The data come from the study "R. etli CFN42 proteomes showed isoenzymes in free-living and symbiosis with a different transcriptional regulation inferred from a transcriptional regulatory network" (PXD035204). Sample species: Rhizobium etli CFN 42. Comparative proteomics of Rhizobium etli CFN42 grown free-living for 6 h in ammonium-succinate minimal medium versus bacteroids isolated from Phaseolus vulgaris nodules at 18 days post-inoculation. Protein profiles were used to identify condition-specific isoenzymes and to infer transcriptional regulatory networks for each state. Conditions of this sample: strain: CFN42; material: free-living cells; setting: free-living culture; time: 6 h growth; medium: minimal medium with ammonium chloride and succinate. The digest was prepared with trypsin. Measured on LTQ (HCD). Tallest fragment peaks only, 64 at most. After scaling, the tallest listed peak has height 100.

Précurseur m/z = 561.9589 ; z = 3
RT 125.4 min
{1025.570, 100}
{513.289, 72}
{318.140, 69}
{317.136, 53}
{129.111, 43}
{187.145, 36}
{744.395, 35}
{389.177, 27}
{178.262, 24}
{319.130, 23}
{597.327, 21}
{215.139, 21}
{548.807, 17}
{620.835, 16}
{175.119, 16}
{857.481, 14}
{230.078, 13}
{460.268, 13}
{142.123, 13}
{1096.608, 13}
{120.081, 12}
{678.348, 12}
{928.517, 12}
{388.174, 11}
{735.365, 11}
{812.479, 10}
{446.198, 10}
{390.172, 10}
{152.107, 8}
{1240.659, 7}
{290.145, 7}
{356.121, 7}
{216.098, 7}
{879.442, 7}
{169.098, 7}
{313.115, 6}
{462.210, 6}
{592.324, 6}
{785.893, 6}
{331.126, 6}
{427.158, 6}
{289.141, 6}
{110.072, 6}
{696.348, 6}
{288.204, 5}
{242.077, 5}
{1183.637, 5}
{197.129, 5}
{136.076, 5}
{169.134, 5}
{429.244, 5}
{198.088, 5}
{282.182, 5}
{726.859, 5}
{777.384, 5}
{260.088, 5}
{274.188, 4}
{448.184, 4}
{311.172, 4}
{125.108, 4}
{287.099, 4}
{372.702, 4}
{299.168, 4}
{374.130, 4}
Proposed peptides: {"LTNDGSAPAIFHWVR": 0.99}
PTMs: none
Formula: C77H114N22O21
Calculated mass: 1682.8529 Da
Precursor mass error: +1.2 ppm
Intensity explained: 60%
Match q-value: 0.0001
From protein: Hypothetical conserved protein (RHE_PE00346, Q2K0Y5)
Fragment annotation:
{1025.570, 100} y8
{513.289, 72} y8++
{318.140, 69} ?
{317.136, 53} ?
{129.111, 43} ?
{187.145, 36} a2
{744.395, 35} y5
{389.177, 27} ?
{178.262, 24} ?
{319.130, 23} ?
{597.327, 21} y4
{215.139, 21} b2
{548.807, 17} y9++
{620.835, 16} y11++
{175.119, 16} y1
{857.481, 14} y6
{230.078, 13} int ND
{460.268, 13} y3
{142.123, 13} ?
{1096.608, 13} y9
{120.081, 12} immonium F
{678.348, 12} y12++
{928.517, 12} y7
{388.174, 11} ?
{735.365, 11} y13++
{812.479, 10} ?
{446.198, 10} ?
{390.172, 10} ?
{152.107, 8} ?
{1240.659, 7} y11
{290.145, 7} ?
{356.121, 7} ?
{216.098, 7} int TN
{879.442, 7} ?
{169.098, 7} int AP
{313.115, 6} int TND-H2O
{462.210, 6} ?
{592.324, 6} y10++
{785.893, 6} y14++
{331.126, 6} int TND
{427.158, 6} ?
{289.141, 6} ?
{110.072, 6} immonium H
{696.348, 6} ?
{288.204, 5} ?
{242.077, 5} int DGS-H2O
{1183.637, 5} y10
{197.129, 5} b2-H2O
{136.076, 5} ?
{169.134, 5} ?
{429.244, 5} y6++
{198.088, 5} int TN-H2O
{282.182, 5} int PAI
{726.859, 5} y13-NH3++
{777.384, 5} y14-NH3++
{260.088, 5} int DGS
{274.188, 4} y2
{448.184, 4} ?
{311.172, 4} b3-H2O
{125.108, 4} ?
{287.099, 4} int NDG
{372.702, 4} y5++
{299.168, 4} y4++
{374.130, 4} int NDGS